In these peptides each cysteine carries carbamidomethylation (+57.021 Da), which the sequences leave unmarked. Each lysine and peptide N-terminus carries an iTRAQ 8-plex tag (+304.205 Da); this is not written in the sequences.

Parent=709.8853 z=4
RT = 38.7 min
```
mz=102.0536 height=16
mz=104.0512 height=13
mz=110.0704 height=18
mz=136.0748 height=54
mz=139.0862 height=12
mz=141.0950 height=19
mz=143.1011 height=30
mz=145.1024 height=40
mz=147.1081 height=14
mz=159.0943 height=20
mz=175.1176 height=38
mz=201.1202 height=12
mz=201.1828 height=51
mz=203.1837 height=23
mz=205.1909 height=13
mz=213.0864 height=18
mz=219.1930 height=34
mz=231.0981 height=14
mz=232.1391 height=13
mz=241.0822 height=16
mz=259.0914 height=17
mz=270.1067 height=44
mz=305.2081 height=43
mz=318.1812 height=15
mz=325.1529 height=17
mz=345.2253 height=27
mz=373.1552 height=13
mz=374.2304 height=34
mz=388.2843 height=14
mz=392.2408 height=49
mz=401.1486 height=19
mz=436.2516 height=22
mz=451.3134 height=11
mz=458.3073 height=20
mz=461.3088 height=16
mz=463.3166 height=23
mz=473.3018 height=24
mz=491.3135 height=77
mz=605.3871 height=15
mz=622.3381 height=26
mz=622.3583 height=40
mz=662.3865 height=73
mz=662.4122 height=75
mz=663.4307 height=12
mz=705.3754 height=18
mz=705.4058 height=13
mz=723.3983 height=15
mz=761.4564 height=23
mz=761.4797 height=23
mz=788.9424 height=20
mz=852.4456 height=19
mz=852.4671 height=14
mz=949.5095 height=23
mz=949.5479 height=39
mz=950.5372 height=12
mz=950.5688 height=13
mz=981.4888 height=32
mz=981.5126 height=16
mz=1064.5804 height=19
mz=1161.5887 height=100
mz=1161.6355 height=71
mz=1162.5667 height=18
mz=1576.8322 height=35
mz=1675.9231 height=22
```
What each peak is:
- y1, 175.1176
- y2, 232.1391
- y3, 345.2253
- y4, 458.3073
- y5, 605.3871
- y6, 662.3865
- y7, 761.4564
- y11, 1161.5887
- y16+++, 705.3754
- b1, 392.2408
- b2, 491.3135
- b3, 622.3583
- b4, 723.3983
- b5, 852.4456
- b6, 981.4888
- b8, 1576.8322
- b8++, 788.9424
- b9, 1675.9231
- y12-NH3++, 622.3381
- b2-H2O, 473.3018
- a2, 463.3166
- int. PD, 213.0864
- int. TE, 231.0981
- int. EE-H2O, 241.0822
- int. EE, 259.0914
- int. PDG, 270.1067
- int. GFI, 318.1812
- int. PDGM, 401.1486
- E immonium, 102.0536
- M immonium, 104.0512
- Y immonium, 136.0748
Putative peptide: SVMTEEYKVPDGMVGFIIGR - 99%
Calculated mass: 2835.5124 Da
Error: -0.1 ppm
Intensity explained: 54%
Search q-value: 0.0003
Protein: K Homology domain-containing protein (FUBP1, A0ABI7XHV3)
Position in protein: 99-118
Observed mass: 2835.512 Da
Residues whose order the peaks leave open: Y7-K8, P10-M13

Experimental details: The sample derives from Felis catus. Conditions of this sample: time: 7 days post-infection. Protease for the digest: trypsin. Spectra were acquired on TripleTOF 5600.